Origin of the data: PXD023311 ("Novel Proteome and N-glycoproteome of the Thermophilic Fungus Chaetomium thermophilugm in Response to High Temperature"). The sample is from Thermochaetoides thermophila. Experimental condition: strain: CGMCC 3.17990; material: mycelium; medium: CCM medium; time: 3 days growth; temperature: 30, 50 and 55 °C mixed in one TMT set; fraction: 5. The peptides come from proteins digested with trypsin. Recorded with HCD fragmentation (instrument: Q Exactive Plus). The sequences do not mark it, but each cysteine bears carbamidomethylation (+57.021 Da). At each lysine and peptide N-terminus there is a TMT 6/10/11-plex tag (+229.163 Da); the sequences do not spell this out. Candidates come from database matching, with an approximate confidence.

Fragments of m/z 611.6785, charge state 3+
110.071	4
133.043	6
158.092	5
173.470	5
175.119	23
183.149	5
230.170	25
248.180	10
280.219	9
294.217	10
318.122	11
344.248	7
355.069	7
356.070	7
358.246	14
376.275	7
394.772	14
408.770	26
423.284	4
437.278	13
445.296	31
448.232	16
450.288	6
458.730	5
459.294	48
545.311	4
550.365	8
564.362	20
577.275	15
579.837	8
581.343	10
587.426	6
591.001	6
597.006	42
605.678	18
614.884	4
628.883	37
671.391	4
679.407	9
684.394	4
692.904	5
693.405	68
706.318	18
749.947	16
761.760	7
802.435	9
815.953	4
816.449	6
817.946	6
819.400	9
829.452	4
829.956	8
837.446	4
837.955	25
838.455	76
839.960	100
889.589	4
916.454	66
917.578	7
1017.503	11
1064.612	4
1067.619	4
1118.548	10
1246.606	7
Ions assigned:
y1+: 175.119
y3+: 448.232
y4+: 577.275
y5+: 706.318
y6+: 819.400
y7+: 916.454
y7++: 458.730
y8+: 1017.503
y9+: 1118.548
y10+: 1246.606
b1+: 587.426
b1++: 294.217
b2++: 358.246
b3++: 408.770
b4+: 917.578
b4++: 459.294
b6++: 564.362
b7++: 628.883
b8++: 693.405
b9++: 749.947
b10++: 829.956
y1-NH3+: 158.092
y2-NH3+: 318.122
b4-H2O++: 450.288
b8-H2O++: 684.394
a4+: 889.589
precursor-H2O+++: 605.678
imm(C(cam)): 133.043
tag ion: 230.170
Sequence: KQTTPIEELCR, almost certain
Formula: C73[13C]8H139N19[15N]2O24S
Monoisotopic mass: 1832.0232 Da
Precursor error: -5.2 ppm
Share of listed intensity explained: 52%
Cleavages seen: 10 of 10
Source protein: non-specific serine/threonine protein kinase (CTHT_0045140, G0S9A6)
Position in protein: 224-234
Protein's organism: Chaetomium thermophilum
Measured neutral mass: 1832.014 Da
Residues the ladder does not order: none